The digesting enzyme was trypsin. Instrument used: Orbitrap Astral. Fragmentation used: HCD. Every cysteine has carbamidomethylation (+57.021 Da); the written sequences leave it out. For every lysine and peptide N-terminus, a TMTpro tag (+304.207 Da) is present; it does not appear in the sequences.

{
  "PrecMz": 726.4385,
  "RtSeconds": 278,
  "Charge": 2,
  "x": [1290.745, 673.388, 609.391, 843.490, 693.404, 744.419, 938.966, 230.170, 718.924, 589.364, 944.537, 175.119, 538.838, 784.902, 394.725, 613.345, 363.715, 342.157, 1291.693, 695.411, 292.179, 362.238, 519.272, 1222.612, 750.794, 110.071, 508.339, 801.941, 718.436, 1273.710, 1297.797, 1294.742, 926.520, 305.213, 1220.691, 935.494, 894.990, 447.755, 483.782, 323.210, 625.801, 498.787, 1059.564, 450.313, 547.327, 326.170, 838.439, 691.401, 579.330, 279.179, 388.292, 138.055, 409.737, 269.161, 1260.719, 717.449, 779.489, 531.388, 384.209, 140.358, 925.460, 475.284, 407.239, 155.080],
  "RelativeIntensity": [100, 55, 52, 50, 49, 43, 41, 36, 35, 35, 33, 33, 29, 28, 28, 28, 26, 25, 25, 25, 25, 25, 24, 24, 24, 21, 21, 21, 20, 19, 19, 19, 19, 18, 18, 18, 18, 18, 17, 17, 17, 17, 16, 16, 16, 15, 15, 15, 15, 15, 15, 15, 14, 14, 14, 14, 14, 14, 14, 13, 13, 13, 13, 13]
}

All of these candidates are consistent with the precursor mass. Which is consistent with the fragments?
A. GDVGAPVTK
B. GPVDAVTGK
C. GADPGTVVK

The answer is B. Series b and y, matched ions: 1 for A, 8 for B and 1 for C.

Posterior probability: 98%
Peak annotations: cleaved tag 305.213; b1 362.238; y2 508.339; y3 609.391; b4 673.388; b5 744.419; y5 779.489; b6 843.490; b7-H2O 926.520; b7 944.537